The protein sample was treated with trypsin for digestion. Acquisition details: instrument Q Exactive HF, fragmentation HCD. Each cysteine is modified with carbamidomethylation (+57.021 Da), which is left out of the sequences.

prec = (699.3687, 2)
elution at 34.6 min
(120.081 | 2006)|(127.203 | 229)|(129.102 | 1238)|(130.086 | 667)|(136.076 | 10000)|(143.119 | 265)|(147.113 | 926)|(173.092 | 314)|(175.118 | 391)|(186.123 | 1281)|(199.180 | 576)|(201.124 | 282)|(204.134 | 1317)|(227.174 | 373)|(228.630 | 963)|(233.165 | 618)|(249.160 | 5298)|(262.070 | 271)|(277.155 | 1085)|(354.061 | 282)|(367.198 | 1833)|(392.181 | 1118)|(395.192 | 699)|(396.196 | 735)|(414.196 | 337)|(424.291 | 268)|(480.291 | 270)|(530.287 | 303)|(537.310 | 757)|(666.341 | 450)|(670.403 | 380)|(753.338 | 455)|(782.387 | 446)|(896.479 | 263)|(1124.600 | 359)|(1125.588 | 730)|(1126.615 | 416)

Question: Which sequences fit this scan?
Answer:
  LYDLINEGIYGK	99%

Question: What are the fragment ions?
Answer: 129.10 y1-H2O, 130.09 y1-NH3, 136.08 immonium Y, 147.11 y1, 186.12 y2-H2O, 199.18 int LI-CO, 204.13 y2, 227.17 int LI, 249.16 a2, 277.16 b2, 367.20 y3, 392.18 b3, 414.20 int INEG, 537.31 y5, 666.34 y6

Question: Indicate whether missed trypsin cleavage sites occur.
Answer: Missed cleavages: none.

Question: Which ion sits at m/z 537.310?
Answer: The ion y5 accounts for m/z 537.310: the last 5 residues (GIYGK), charge 1+.